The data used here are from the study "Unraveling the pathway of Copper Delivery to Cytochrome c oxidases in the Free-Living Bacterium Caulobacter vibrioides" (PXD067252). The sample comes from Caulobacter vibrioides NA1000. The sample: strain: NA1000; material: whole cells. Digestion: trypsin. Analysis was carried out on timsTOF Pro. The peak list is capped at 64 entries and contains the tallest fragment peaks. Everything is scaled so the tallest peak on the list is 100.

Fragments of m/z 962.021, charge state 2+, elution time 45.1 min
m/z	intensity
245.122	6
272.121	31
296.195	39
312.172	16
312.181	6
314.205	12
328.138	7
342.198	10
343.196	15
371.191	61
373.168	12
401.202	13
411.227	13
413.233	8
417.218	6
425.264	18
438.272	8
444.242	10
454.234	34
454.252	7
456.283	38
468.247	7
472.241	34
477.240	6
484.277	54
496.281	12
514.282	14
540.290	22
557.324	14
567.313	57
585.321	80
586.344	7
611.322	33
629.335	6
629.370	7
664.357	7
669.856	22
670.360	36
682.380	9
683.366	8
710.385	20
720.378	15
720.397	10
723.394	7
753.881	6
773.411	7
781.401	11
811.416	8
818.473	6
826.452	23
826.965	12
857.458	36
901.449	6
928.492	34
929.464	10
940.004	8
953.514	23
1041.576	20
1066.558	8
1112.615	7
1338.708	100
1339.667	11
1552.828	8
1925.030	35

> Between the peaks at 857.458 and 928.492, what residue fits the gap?
Difference 71.034, in line with alanine (A) (residue mass 71.037).

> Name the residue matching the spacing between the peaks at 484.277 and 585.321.
Between the peaks lies a gap of 101.044, matching threonine (T), for which the residue mass is 101.048.

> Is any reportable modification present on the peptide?
No, there is none to report.

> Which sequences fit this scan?
AAEVLTPEALAFVADLHR (confident, 99%)

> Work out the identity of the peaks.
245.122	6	?
272.121	31	b3
296.195	39	int. VLT-H2O
312.172	16	?
312.181	6	y2
314.205	12	int. VLT
328.138	7	?
342.198	10	int. EVL
343.196	15	a4
371.191	61	b4
373.168	12	?
401.202	13	?
411.227	13	?
413.233	8	?
417.218	6	?
425.264	18	y3
438.272	8	?
444.242	10	?
454.234	34	?
454.252	7	?
456.283	38	?
468.247	7	?
472.241	34	?
477.240	6	?
484.277	54	b5
496.281	12	?
514.282	14	?
540.290	22	y4
557.324	14	a6
567.313	57	b6-H2O
585.321	80	b6
586.344	7	?
611.322	33	y5
629.335	6	?
629.370	7	?
664.357	7	b7-H2O
669.856	22	y12^2+
670.360	36	y12^2+ 13C
682.380	9	b7
683.366	8	?
710.385	20	y6
720.378	15	y13^2+
720.397	10	?
723.394	7	?
753.881	6	?
773.411	7	?
781.401	11	?
811.416	8	b8
818.473	6	?
826.452	23	y15^2+
826.965	12	?
857.458	36	y7
901.449	6	?
928.492	34	y8
929.464	10	?
940.004	8	?
953.514	23	prec-NH3^2+
1041.576	20	y9
1066.558	8	b11
1112.615	7	y10
1338.708	100	y12
1339.667	11	?
1552.828	8	y14
1925.030	35	?

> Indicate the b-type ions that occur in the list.
b3, b4, b5, b6, b7, b8 and b11.

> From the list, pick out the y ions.
y2, y3, y4, y5, y6, y7, y8, y9, y10, y12, y13, y14 and y15.